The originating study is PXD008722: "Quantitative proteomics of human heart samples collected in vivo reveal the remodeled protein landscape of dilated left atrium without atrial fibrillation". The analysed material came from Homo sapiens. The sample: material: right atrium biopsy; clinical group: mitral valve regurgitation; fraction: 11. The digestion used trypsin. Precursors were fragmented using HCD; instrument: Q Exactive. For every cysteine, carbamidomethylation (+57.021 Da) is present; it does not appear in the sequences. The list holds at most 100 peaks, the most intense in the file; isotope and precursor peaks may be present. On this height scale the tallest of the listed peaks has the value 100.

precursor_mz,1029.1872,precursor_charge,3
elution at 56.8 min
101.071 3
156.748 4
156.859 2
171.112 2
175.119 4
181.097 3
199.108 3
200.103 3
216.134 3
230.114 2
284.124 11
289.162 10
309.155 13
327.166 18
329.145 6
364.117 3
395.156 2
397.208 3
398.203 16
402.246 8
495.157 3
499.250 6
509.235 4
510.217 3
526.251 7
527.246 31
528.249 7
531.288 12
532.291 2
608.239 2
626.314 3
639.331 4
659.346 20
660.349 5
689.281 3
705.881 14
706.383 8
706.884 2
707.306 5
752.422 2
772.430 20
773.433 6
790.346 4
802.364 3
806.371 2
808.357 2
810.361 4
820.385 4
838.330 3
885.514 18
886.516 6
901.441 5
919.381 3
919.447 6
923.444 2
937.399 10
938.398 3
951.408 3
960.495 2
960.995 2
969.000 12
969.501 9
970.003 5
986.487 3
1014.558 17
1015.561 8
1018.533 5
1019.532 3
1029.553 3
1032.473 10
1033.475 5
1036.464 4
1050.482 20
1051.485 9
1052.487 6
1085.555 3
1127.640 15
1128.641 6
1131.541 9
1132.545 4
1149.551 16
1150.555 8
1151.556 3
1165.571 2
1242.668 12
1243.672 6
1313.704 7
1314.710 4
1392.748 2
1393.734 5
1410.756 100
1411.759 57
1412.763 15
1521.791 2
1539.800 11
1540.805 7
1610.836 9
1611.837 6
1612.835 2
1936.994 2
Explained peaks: immonium Q at 101.07 | internal-PT-CO at 171.11 | y1 at 175.12 | internal-PT-H2O at 181.10 | internal-PT at 199.11 | internal-QA at 200.10 | internal-TQ at 230.11 | internal-PAD at 284.12 | y2 at 289.16 | internal-PTQ-H2O at 309.16 | internal-PTQ at 327.17 | internal-QAE at 329.15 | internal-SEM[+15.9949] at 364.12 | internal-PADL at 397.21 | internal-PTQA at 398.20 | y3 at 402.25 | internal-MSEM[+15.9949] at 495.16 | internal-PADLE at 526.25 | internal-PTQAE at 527.25 | internal-PTQAE M+1 at 528.25 | y4 at 531.29 | y4 M+1 at 532.29 | internal-PADLEL at 639.33 | y5 at 659.35 | y5 M+1 at 660.35 | y12^2 at 705.88 | y12^2 M+1 at 706.38 | y12^2 M+2 at 706.88 | b6 at 707.31 | y6 at 772.43 | y6 M+1 at 773.43 | b7-H2O at 790.35 | b7 at 808.36 | y7 at 885.51 | y7 M+1 at 886.52 | b8-H2O at 919.38 | b8 at 937.40 | b8 M+1 at 938.40 | y17-NH3^2 at 960.50 | y17-NH3^2 M+1 at 961.00 | y17^2 at 969.00 | y17^2 M+1 at 969.50 | y17^2 M+2 at 970.00 | b9-CH4SO at 986.49 | y8 at 1014.56 | y8 M+1 at 1015.56 | y18^2 at 1018.53 | b9-H2O at 1032.47 | b9-H2O M+1 at 1033.48 | b9 at 1050.48 | b9 M+1 at 1051.49 | b9 M+2 at 1052.49 | b10-CH4SO at 1085.56 | y9 at 1127.64 | y9 M+1 at 1128.64 | b10-H2O at 1131.54 | b10-H2O M+1 at 1132.55 | b10 at 1149.55 | b10 M+1 at 1150.56 | b10 M+2 at 1151.56 | y10 at 1242.67 | y10 M+1 at 1243.67 | y11 at 1313.70 | y11 M+1 at 1314.71 | y12-H2O at 1392.75 | y12-NH3 at 1393.73 | y12 at 1410.76 | y12 M+1 at 1411.76 | y12 M+2 at 1412.76 | y13-H2O at 1521.79 | y13 at 1539.80 | y13 M+1 at 1540.81 | y14 at 1610.84 | y14 M+1 at 1611.84 | y14 M+2 at 1612.84 | y17 at 1936.99
Best match: VMSEM[+15.9949]LTELVPTQAEPADLELLQELNR (weak, 50%); else VM[+15.9949]SEMLTELVPTQAEPADLELLQELNR (weak, 45%)
Protein: Target of Myb1 membrane trafficking protein (TOM1, O60784)
Protein positions: 233-259
Species: Homo sapiens